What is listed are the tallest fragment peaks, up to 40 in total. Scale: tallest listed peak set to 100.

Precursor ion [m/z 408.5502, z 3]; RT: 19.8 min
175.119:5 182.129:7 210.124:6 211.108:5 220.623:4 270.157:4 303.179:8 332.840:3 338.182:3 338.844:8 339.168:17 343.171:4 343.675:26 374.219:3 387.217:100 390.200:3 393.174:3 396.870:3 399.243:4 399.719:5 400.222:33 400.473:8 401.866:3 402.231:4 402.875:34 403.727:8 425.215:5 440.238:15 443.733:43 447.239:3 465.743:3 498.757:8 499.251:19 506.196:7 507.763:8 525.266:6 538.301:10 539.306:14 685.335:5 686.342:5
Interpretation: no reliable match

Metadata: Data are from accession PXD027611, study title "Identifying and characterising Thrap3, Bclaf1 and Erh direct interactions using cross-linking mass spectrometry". Organism: Mus musculus. Sample conditions: strain: mouse embryonic stem cells; material: nuclear extract; treatment: DSSO cross-linking; extract: anti-ARID1A immunoprecipitation, high-pH reversed-phase fractionated. The digestion used trypsin. Acquisition details: instrument Orbitrap Fusion Lumos, fragmentation CID.